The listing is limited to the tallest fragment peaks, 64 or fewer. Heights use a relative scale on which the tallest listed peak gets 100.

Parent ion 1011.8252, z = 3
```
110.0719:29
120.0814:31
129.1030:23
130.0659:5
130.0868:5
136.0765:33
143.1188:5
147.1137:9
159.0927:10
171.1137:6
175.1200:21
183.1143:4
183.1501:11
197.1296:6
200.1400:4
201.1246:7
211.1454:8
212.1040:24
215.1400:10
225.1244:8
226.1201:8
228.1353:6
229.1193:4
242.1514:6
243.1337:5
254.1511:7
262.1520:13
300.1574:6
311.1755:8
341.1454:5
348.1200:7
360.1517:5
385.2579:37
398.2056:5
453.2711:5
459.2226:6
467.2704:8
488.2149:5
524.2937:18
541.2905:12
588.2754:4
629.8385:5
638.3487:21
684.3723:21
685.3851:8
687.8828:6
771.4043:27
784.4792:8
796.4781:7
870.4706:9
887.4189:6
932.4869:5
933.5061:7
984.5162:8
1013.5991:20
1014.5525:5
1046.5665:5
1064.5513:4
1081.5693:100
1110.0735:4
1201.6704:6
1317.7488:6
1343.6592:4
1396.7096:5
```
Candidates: {"SSANVEDLAGMSAAGLYDSIPNVSPSDPIR": "90%"}
Formula: C128H205N35O48S
Explained intensity: 53%
Measured neutral mass: 3032.454 Da
Ion assignments: 175.1200 y1 | 385.2579 y3 | 684.3723 y6 | 771.4043 y7 | 870.4706 y8 | 984.5162 y9 | 1081.5693 y10 | 541.2905 y10++ | 1396.7096 y13 | 360.1517 b4 | 459.2226 b5 | 887.4189 b9 | 1064.5513 y10-NH3 | 143.1188 int. GL-CO | 171.1137 int. GL | 183.1143 int. SI-H2O | 183.1501 int. IP-CO | 201.1246 int. SI | 211.1454 int. IP | 212.1040 int. PN | 229.1193 int. VE | 242.1514 int. LAG | 300.1574 int. DLA | 311.1755 int. PNV | 398.2056 int. PNVS | 136.0765 imm. Y

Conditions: The protease here was trypsin. Fragmentation was carried out by HCD.